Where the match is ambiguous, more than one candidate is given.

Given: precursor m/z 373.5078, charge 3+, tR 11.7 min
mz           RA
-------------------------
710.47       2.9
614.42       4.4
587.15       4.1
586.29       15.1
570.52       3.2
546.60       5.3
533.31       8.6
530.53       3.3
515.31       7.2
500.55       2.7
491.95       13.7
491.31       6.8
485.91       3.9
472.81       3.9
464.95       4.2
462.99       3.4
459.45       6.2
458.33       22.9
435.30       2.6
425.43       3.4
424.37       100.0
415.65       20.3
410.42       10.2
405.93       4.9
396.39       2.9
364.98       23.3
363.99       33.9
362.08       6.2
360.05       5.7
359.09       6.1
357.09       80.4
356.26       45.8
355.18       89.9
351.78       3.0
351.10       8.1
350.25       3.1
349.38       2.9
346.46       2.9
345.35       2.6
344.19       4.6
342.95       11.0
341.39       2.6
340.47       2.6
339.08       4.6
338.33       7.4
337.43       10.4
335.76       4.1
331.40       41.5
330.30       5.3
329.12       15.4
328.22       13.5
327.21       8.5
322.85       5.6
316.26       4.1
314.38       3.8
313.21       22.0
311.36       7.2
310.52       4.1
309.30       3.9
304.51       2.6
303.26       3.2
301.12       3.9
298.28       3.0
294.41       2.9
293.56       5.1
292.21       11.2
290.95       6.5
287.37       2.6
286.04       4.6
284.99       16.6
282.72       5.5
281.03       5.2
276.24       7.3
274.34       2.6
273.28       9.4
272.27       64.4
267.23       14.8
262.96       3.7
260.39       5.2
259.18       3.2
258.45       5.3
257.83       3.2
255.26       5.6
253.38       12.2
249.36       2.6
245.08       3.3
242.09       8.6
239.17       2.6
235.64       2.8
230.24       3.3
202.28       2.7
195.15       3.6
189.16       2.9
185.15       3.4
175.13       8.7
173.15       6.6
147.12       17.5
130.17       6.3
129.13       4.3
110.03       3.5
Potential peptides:
  HGNSHQGEPR	98%
Elemental formula: C44H67N19O16; Theoretical neutral mass: 1117.5013 Da; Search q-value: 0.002; Taxon: Homo sapiens; Observed mass: 1117.502 Da
Fragment matches: 175.13 (y(1) +R); 272.27 (y(2) +P); 458.33 (y(4) +GE); 586.29 (y(5) +Q); 242.09 (y(6) 3+ +H); 328.22 (y(9) 3+ +GNS); 195.15 (b(2) +HG); 533.31 (b(5) +NSH); 267.23 (b(5) 2+); 331.40 (b(6) 2+ +Q); 424.37 (b(8) 2+ +GE); 292.21 (b(3)-NH3); 459.45 (y(4) 13C); 587.15 (y(5) 13C)

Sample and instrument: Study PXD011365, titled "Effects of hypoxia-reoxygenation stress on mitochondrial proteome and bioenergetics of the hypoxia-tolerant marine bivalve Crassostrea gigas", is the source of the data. Species sampled: Magallana gigas. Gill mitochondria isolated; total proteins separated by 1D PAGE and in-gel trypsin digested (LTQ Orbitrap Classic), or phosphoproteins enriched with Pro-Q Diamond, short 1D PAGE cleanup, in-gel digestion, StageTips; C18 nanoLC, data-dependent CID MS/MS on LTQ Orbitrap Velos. Experimental condition: material: gill mitochondria. Digested with trypsin. Note that fragmentation was by CID. Fragment masses are of low resolution, good to about 0.5 m/z.